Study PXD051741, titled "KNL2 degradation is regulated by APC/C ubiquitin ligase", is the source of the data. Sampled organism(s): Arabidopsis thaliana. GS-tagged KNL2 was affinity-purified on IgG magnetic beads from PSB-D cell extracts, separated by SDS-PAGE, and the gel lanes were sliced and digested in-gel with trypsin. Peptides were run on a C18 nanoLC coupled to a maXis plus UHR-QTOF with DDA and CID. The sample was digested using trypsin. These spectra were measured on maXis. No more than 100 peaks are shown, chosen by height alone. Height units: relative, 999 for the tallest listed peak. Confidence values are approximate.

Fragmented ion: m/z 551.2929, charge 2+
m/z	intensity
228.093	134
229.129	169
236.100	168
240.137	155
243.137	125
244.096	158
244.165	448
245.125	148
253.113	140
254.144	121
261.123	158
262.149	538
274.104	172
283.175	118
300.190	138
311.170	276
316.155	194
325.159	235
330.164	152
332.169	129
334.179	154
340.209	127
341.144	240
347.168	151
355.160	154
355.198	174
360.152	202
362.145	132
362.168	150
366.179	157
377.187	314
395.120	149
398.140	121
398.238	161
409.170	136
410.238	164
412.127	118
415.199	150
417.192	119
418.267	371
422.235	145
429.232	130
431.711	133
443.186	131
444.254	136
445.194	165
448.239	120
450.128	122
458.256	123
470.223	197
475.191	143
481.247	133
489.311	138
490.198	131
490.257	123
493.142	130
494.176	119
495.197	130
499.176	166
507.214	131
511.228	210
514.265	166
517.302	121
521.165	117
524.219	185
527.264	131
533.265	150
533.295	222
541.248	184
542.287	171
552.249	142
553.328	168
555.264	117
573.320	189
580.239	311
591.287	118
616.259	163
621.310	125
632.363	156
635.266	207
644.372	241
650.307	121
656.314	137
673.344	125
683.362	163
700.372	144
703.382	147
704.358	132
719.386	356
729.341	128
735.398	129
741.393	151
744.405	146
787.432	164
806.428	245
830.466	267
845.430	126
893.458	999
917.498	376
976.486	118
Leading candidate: SPSSVASLEPK
Confidence in the match: 90%
Next best: n/a
Mass error: -0.1 ppm; Intensity explained: 12%; Bond coverage: 5 of 10; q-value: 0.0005; Neutral mass: 1100.571 Da
Matched peaks: 244.165 y2, 917.498 y9, 830.466 y8, 644.372 y6, 341.144 b4-H2O, 573.320 y5, 355.198 y3-H2O, 542.287 precursor-H2O++